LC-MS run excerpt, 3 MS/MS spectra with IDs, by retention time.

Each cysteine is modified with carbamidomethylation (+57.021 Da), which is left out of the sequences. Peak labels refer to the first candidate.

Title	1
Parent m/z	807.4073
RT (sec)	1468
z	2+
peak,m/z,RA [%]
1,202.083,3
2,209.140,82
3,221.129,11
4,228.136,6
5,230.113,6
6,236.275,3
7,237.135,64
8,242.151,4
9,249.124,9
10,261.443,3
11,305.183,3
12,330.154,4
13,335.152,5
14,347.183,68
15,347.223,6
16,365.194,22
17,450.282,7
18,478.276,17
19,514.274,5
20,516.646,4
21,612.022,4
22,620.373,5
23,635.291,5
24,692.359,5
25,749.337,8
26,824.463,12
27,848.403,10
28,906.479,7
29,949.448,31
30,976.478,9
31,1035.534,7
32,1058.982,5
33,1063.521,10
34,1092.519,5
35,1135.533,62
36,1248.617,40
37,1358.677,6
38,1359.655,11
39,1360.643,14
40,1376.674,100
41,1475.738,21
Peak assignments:
1376.67	y11
209.14	a2
347.18	b3-H2O
237.14	b2
1135.53	y9
1248.62	y10
949.45	y8
365.19	b3
1475.74	y12
478.28	b4
1359.66	y11-NH3
848.40	y7
749.34	y6
450.28	a4
228.14	internal VQ
1358.68	y11-H2O
335.15	y2
635.29	y5
242.15	internal QI
Likeliest peptide: HVQIWTVNQATCR isolated at M+1
Chance of being right: 90%
Calculated mass: 1611.7940 Da

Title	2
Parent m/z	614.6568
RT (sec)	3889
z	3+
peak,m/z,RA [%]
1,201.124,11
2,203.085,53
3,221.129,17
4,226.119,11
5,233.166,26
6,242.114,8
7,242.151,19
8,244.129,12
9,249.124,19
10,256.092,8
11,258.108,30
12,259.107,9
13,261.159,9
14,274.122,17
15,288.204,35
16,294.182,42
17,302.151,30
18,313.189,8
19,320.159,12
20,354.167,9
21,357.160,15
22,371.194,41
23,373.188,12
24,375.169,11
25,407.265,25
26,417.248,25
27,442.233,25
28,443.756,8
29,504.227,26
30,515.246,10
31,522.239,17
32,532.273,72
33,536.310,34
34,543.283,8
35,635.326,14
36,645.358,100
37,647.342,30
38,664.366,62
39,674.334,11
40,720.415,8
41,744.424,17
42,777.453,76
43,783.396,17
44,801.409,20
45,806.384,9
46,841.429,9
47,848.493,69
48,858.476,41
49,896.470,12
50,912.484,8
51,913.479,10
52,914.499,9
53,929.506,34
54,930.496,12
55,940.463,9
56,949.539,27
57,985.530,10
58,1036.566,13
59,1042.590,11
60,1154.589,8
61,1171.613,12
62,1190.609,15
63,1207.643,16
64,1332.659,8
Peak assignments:
777.45	y6
848.49	y7
664.37	y5
203.09	b2
294.18	y2
371.19	internal IQE
536.31	y4
258.11	internal QE
302.15	internal ATF-H2O
647.34	y5-NH3
949.54	y8
504.23	b5-H2O
233.17	internal FI-CO
442.23	internal AIQE
407.27	y3
249.12	internal TF
242.15	internal IQ
221.13	internal TF-CO
522.24	b5
274.12	b3
1207.64	y11
357.16	b4-H2O
1190.61	y11-NH3
635.33	b6
1036.57	y9
320.16	internal ATF
244.13	internal AAT
674.33	b7-H2O
375.17	b4
226.12	internal AAT-H2O
261.16	internal FI
806.38	b8
313.19	internal AIQ
Likeliest peptide: MAATFIGNSTAIQEIFK
Chance of being right: 99%
Calculated mass: 1840.9393 Da
Source protein: Tubulin beta chain (LOC113511197, A0A6J1WHZ4)
Taxon: Galleria mellonella

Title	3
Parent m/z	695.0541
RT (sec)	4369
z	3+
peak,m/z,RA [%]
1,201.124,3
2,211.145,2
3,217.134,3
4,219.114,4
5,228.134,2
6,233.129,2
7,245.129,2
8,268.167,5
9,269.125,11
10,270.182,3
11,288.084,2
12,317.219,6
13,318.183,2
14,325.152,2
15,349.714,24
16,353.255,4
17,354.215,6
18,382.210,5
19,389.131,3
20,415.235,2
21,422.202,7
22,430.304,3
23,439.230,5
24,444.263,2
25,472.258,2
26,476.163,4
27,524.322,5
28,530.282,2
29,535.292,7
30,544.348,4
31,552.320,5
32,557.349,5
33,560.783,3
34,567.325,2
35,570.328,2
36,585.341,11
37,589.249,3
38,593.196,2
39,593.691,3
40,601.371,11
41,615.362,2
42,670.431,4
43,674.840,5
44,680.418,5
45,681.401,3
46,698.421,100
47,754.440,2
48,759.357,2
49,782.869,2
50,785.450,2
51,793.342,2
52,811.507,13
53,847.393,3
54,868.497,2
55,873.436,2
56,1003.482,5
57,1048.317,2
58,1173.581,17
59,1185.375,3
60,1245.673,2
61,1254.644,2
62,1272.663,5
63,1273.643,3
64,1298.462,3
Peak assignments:
698.42	b7
349.71	y7^2+
1173.58	b12
811.51	y8
585.34	b6
601.37	y6
269.13	internal PGN
317.22	y3
557.35	a6
439.23	internal PGNLG
268.17	b3
1272.66	b13
552.32	internal PGNLGL
382.21	internal LPGN
680.42	b7-H2O
670.43	a7
544.35	y5
681.40	y7-NH3
430.30	y4
389.13	internal TGDD
201.12	internal LS
288.08	internal GDD
415.24	internal PLGF
318.18	internal LGF
785.45	b8
1254.64	b13-H2O
211.15	internal PL
868.50	b9-H2O
567.33	b6-H2O
228.13	internal NL
Likeliest peptide: LGPLGFLSTGDDVLPGNLGLK
Chance of being right: 99%
Calculated mass: 2082.1361 Da
Source protein: Carboxylic ester hydrolase (LOC113514626, A0ABM3MP66)
Taxon: Galleria mellonella

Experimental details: The sample was sourced from Galleria mellonella. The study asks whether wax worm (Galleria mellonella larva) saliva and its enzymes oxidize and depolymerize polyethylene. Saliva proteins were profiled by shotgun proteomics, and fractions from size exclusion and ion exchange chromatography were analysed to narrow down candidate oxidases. Saliva diluted in Tris-Cl/NaCl/DTT/glycerol buffer; tryptic peptides separated on Easy-nLC 1000 with PepMap C18 (15 cm), 60 min gradient; Q Exactive HF, data-dependent top-15 HCD, positive mode; Sequest/Proteome Discoverer search. Experimental condition: material: saliva; time: larva; medium: beeswax. Proteins were subjected to digestion with trypsin. Instrument used: Q Exactive HF.